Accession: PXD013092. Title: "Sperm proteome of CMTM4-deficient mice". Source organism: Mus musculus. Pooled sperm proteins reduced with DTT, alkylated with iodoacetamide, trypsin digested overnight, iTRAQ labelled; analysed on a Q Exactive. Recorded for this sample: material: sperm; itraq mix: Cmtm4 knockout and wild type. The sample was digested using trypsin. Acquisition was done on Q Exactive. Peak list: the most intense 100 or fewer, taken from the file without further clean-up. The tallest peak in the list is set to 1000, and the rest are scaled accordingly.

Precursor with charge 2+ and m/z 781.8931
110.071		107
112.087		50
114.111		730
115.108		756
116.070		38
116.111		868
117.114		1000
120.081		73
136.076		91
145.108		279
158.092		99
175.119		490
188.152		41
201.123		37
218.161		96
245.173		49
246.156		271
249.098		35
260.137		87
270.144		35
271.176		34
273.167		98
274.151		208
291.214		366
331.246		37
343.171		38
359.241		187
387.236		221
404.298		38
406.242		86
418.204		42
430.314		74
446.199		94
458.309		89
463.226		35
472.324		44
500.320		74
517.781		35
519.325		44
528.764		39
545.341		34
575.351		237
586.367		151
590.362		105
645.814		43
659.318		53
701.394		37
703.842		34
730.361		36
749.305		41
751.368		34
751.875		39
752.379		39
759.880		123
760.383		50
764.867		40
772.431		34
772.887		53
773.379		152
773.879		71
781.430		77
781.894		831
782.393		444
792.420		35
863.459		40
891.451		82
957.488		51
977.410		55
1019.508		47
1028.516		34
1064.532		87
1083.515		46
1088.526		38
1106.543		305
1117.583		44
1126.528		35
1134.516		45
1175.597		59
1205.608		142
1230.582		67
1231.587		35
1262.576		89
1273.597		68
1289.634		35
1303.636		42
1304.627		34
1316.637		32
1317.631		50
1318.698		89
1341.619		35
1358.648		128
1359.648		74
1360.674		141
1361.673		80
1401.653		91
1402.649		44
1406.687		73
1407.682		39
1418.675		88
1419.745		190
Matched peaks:
112.09: imm(R-NH3)
114.11: reporter ion
115.11: reporter ion
116.11: reporter ion
117.11: reporter ion
145.11: intact tag
158.09: y(1)-NH3+
175.12: y(1)+
260.14: b(1)+
271.18: y(2)-NH3+
418.20: a(3)+
446.20: b(3)+
586.37: y(5)+
701.39: y(6)+
749.31: b(6)+
772.89: parent-H2O++
773.38: parent-NH3++
773.88: parent-NH3++ iso1
781.89: parent++
782.39: parent++ iso1
977.41: b(8)+
1117.58: y(10)+
1303.64: y(12)+
Call: [+144.1021]-N[+0.9840]GESSELDLQGIR
Match probability: 99%
Monoisotopic mass: 1561.7706 Da
Intensity explained: 51%
Bonds covered: 6 of 12
Protein's organism: Mus musculus
Stretches of unproven order: G2-E3, S4-E6, L9-I12